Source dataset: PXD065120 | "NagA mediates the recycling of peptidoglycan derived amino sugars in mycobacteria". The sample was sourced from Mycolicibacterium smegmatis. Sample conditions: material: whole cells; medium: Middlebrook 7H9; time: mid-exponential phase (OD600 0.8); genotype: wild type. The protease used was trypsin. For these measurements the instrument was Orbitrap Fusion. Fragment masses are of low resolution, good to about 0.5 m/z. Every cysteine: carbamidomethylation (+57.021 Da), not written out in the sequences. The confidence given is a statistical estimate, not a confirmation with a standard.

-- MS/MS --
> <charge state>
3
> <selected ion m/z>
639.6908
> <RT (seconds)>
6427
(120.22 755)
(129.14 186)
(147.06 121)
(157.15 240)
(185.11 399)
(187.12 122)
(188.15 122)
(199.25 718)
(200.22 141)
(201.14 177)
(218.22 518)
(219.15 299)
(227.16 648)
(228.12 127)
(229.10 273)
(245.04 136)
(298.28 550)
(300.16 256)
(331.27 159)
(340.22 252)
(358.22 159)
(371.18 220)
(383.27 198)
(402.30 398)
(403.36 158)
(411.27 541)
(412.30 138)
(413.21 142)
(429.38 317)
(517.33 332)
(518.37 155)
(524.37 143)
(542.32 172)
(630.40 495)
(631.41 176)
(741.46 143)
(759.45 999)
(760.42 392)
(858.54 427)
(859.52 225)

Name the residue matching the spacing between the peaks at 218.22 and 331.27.
The match is leucine or isoleucine (L/I): gap 113.05, residue mass 113.08.

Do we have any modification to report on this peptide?
No, none.

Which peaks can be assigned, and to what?
y1 147.06
y2 218.22
y3 331.27
y4 402.30
y5 517.33
y6 630.40
y7 759.45
y8 858.54
b2 227.16
b3 298.28
b4 411.27
b5 524.37
y1-H2O 129.14
y2-NH3 201.14
y7-H2O 741.46
a2 199.25
imm(F) 120.22
b4 M+1 412.30
y5 M+1 518.37
y6 M+1 631.41
y7 M+1 760.42
y8 M+1 859.52

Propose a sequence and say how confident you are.
ILALLDEGSFVELDALAK
Reliability: near certain

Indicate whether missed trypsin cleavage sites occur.
Zero missed sites.

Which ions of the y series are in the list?
y1, y2, y3, y4, y5, y6, y7 and y8.